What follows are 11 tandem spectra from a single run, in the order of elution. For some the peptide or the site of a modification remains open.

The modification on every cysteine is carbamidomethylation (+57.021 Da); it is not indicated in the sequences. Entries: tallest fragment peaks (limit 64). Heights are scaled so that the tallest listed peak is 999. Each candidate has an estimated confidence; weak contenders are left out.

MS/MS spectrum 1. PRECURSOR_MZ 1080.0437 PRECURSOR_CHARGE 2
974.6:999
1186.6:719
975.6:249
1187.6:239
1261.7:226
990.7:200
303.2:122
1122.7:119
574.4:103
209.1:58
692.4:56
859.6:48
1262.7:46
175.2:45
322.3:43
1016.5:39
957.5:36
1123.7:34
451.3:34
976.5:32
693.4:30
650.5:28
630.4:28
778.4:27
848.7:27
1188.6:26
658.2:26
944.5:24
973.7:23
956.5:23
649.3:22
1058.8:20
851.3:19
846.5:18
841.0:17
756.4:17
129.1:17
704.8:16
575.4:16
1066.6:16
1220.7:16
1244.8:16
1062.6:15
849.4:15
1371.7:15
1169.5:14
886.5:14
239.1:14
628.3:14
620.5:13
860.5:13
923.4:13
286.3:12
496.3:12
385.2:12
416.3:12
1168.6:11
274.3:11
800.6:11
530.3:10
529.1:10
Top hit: none found

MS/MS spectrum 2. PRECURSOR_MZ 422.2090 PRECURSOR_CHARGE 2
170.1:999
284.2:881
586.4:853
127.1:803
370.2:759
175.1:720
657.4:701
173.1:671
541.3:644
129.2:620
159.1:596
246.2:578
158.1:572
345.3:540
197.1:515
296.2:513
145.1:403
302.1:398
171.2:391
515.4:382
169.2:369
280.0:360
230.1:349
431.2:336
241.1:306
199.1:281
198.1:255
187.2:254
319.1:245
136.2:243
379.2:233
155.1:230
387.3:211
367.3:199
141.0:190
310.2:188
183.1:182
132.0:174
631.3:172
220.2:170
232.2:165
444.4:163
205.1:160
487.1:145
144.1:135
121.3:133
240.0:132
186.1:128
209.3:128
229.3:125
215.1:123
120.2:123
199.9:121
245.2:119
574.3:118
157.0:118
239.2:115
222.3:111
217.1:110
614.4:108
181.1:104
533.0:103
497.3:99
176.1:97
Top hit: WAAGAPDR - high, 95%
Backbone bonds with an ion: 5 of 7
Source protein: FMN dependent NADH:quinone oxidoreductase (azoR, A0QXP9)
Location: 30-37
Organism: Mycolicibacterium smegmatis
Stretches of unproven order: G4-A5, P6-D7
Identified fragments: 586.4 y6 | 175.1 y1 | 657.4 y7 | 515.4 y5 | 230.1 a2 | 387.3 y3 | 240.0 b2-H2O

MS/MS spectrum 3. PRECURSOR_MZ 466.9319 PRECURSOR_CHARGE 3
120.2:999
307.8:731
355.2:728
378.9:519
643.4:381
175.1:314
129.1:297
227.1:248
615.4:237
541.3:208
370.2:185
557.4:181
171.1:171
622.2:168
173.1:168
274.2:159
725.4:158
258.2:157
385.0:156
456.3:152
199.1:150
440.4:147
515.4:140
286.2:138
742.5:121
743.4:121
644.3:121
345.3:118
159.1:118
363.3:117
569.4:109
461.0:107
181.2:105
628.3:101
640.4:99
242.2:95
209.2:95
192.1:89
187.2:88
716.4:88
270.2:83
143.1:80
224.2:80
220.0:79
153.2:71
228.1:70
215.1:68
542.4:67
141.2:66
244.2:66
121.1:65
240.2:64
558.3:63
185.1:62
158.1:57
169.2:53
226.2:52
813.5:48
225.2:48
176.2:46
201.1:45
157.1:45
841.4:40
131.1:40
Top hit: LGLVTPQRTSGGGR - low, 60%; alternatively ERIEDVVLNRR - very low, 15%
Identified fragments, assuming the first: 355.2 b7(2+) | 643.4 y13(2+) | 175.1 y1 | 171.1 b2 | 456.3 a5 | 461.0 p-H2O(3+) | 143.1 a2 | 153.2 b2-H2O | 215.1 y2-NH3 | 158.1 y1-NH3 | 157.1 y1-H2O

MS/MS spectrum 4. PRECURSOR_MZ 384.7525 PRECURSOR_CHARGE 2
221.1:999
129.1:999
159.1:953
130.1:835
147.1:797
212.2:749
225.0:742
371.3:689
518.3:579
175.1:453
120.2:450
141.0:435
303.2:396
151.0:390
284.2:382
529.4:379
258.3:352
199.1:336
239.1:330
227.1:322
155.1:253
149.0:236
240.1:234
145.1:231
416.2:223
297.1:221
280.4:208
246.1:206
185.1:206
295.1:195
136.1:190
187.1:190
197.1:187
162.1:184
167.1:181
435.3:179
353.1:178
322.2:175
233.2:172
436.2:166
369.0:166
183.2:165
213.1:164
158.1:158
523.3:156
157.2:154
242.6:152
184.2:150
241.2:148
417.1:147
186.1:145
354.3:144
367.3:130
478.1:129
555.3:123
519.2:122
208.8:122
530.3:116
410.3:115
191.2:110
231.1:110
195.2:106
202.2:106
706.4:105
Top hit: no reliable match

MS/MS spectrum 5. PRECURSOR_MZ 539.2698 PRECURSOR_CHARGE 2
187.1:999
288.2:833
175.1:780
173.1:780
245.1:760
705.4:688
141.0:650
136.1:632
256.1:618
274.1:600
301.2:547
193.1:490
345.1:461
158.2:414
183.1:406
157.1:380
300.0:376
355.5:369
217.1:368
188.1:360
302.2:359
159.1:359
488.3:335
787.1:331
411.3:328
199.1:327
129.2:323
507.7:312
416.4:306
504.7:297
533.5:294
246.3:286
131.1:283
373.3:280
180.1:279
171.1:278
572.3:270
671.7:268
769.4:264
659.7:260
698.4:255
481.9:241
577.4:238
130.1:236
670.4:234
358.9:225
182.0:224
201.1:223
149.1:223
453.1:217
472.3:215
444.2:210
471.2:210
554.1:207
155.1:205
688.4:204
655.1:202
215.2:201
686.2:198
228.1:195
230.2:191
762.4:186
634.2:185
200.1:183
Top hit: GVAESFAPSGR - low, 50%
Identified fragments: 175.1 y1 | 157.1 b2 | 129.2 a2 | 416.4 y4 | 444.2 b5 | 228.1 b3 | 634.2 y6

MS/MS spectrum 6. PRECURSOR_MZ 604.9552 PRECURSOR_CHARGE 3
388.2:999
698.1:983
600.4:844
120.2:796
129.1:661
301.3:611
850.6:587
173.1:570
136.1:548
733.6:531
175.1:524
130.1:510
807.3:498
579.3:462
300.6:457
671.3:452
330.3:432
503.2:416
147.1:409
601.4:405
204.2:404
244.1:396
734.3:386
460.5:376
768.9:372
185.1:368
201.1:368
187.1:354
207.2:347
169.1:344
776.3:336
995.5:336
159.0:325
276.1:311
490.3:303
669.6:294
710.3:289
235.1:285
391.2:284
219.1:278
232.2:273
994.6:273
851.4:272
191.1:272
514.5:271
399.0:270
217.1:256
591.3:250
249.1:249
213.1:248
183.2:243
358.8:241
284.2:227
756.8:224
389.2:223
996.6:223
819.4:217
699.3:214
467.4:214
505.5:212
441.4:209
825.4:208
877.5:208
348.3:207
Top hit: SYRGDMINGFAPDAAAR isolated at M+1 - high, 90%
Backbone bonds with an ion: 8 of 16
Stretches of unproven order: S1-R3, G4-D5, I7-F10
Identified fragments: 388.2 y4 | 600.4 y6 | 120.2 imm. F | 136.1 imm. Y | 175.1 y1 | 579.3 b5 | 671.3 y7 | 503.2 y5 | 601.4 y6 iso1 | 204.2 b3(2+) | 710.3 b6 | 819.4 b16(2+)

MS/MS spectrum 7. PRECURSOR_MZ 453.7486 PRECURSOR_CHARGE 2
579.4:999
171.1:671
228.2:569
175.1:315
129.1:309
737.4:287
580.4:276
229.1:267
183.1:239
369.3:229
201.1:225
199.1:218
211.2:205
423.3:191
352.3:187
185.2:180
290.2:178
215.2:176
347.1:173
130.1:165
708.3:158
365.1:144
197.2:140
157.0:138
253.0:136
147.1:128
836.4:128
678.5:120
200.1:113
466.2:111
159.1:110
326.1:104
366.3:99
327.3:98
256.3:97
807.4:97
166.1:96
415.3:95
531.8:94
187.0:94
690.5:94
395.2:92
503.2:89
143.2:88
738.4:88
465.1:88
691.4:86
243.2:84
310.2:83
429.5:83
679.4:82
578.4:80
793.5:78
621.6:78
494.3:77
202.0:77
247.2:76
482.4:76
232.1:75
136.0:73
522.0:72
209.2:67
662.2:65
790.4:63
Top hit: VVMMITGR - low, 45%
Identified fragments: 171.1 a2 | 175.1 y1 | 199.1 b2 | 708.3 y6 | 157.0 y1-H2O | 807.4 y7 | 232.1 y2 | 790.4 y7-NH3

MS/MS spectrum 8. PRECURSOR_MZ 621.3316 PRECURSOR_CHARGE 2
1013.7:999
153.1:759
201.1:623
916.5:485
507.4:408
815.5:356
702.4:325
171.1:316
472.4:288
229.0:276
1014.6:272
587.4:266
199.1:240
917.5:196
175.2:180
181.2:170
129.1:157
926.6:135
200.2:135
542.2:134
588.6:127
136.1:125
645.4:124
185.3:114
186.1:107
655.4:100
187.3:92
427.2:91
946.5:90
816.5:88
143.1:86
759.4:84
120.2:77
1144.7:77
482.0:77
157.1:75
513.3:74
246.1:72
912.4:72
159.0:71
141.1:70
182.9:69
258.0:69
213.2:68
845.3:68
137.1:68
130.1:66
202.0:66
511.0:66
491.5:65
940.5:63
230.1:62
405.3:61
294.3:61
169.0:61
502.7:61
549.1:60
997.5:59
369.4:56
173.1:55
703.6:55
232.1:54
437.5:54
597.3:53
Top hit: PMPTLDDLLAR - high, 90%
Backbone bonds with an ion: 9 of 10
Stretches of unproven order: none
Identified fragments: 1013.7 y9 | 201.1 a2 | 916.5 y8 | 507.4 y9(2+) | 815.5 y7 | 702.4 y6 | 472.4 y4 | 229.0 b2 | 1014.6 y9 iso1 | 587.4 y5 | 917.5 y8 iso1 | 175.2 y1 | 588.6 y5 iso1 | 655.4 b6 | 427.2 b4 | 816.5 y7 iso1 | 1144.7 y10 | 157.1 y1-H2O | 246.1 y2 | 294.3 y5(2+) | 703.6 y6 iso1

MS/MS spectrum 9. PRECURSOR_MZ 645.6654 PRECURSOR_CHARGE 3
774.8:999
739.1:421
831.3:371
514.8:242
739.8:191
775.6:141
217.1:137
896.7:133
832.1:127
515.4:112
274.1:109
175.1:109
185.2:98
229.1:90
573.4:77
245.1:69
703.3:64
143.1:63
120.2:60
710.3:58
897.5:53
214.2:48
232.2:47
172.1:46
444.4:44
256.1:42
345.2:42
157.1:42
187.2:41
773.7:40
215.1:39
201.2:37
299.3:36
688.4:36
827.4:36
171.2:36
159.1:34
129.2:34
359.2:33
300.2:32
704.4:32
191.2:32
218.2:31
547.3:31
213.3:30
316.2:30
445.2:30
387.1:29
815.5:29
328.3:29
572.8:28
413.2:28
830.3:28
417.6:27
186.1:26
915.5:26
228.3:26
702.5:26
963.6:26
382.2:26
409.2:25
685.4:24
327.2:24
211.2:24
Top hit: AAMLAGEFDALRDEVLGR isolated at M+1 - high, 90%
Backbone bonds with an ion: 10 of 17
Stretches of unproven order: G6-D9, A10-R12, V15-L16
Identified fragments: 774.8 y14(2+) | 739.1 y13(2+) | 831.3 y15(2+) | 514.8 y9(2+) | 896.7 y16(2+) | 274.1 b3 | 175.1 y1 | 573.4 y5 | 143.1 b2 | 120.2 imm. F | 214.2 y2-H2O | 232.2 y2 | 444.4 y4 | 256.1 b3-H2O | 157.1 y1-H2O | 688.4 y6 | 387.1 b4 | 327.2 y3-H2O

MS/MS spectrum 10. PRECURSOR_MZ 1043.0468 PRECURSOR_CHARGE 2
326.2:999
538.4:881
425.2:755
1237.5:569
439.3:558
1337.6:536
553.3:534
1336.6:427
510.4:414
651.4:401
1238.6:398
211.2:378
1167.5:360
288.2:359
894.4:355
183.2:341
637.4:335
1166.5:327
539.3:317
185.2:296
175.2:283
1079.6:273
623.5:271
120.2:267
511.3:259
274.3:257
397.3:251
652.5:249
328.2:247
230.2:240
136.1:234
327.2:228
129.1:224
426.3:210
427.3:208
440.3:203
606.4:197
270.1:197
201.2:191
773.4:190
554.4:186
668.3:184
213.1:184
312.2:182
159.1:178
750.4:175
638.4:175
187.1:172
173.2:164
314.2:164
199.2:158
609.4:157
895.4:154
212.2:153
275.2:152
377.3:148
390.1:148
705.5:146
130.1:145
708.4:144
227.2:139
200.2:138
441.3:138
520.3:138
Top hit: NNVLGTINVLEACREAGVR - moderate, 65%; alternatively AGGKGLSGGFSSRSLYSLGGAR - very low, 10%
Identified fragments, assuming the first: 1167.5 b11 | 175.2 y1 | 274.3 y2 | 328.2 b3 | 201.2 a2 | 314.2 y3-NH3

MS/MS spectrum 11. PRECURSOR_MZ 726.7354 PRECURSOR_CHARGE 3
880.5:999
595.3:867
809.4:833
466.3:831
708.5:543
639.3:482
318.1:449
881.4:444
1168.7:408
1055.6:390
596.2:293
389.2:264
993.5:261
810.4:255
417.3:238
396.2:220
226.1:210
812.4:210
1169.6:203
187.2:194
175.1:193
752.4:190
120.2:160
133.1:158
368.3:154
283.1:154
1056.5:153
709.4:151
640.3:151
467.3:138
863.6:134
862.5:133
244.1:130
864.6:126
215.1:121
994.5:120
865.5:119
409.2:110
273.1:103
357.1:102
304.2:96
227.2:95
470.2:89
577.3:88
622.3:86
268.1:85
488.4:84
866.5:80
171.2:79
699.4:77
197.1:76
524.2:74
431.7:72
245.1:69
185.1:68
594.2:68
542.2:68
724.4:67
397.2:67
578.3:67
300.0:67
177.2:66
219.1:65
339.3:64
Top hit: unidentified

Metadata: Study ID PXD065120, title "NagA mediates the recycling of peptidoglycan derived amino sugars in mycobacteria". Taxon: Mycolicibacterium smegmatis. Conditions of this sample: material: whole cells; medium: Middlebrook 7H9; time: mid-exponential phase (OD600 0.8); genotype: wild type. Digestion protease: trypsin. Instrument for these spectra: Orbitrap Fusion. Fragment tolerance: 0.5 m/z.